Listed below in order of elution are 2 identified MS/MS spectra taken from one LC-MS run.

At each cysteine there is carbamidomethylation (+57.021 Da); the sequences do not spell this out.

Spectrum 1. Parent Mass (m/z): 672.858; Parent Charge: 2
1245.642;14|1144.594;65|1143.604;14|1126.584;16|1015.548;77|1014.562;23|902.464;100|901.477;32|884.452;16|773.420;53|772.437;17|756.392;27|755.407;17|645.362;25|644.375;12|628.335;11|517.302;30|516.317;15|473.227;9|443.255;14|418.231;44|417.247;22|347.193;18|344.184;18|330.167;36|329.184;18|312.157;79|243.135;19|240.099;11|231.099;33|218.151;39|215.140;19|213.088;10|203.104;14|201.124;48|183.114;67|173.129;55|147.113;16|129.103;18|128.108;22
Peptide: VTELEQQVAQ[+0.9840]AK
Probability correct: 0.98
Alternative assignments: none close
Calculated mass: 1343.6933 Da
Species: Homo sapiens
Residues the ladder does not order: none
Peak annotations: y1-H2O = 129.103, y1 = 147.113, a2 = 173.129, b2-H2O = 183.114, b2 = 201.124, TE-CO internal = 203.104, TE-H2O internal = 213.088, EL-CO internal = 215.140, y2 = 218.151, TE internal = 231.099, EL internal = 243.135, b3-H2O = 312.157, y3-H2O = 329.184, b3 = 330.167, TEL internal = 344.184, y3 = 347.193, y4 = 418.231, b4 = 443.255, TELE internal = 473.227, y5 = 517.302, y6-NH3 = 628.335, y6 = 645.362, y7-NH3 = 756.392, y7 = 773.420, y8-H2O = 884.452, y8 = 902.464, y9 = 1015.548, y10-H2O = 1126.584, y10 = 1144.594, y11 = 1245.642

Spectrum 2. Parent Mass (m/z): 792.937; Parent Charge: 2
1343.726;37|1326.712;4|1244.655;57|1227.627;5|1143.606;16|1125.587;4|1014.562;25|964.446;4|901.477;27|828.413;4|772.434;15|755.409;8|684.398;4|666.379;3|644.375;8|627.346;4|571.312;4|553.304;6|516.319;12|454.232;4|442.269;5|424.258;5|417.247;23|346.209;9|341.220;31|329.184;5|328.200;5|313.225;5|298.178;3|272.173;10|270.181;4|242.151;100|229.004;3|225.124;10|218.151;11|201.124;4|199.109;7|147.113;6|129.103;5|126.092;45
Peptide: [+42.0106]-AKVTELEQQVAQAK
Probability correct: 0.95
Alternative assignments: none close
Calculated mass: 1583.8519 Da
Species: Homo sapiens
Residues the ladder does not order: A1-K2
Peak annotations: y1-H2O = 129.103, y1 = 147.113, y2-NH3 = 201.124, y2 = 218.151, b2-NH3 = 225.124, b2 = 242.151, a3 = 313.225, y3-H2O = 328.200, y3-NH3 = 329.184, b3 = 341.220, y3 = 346.209, y4 = 417.247, b4-H2O = 424.258, b4 = 442.269, y5 = 516.319, b5-H2O = 553.304, b5 = 571.312, y6-NH3 = 627.346, y6 = 644.375, b6-H2O = 666.379, b6 = 684.398, y7-NH3 = 755.409, y7 = 772.434, y8 = 901.477, y9 = 1014.562, y10-H2O = 1125.587, y10 = 1143.606, y11-NH3 = 1227.627, y11 = 1244.655, y12 = 1343.726

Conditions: The sample derives from Homo sapiens. Protease: trypsin. Note that fragmentation was by HCD.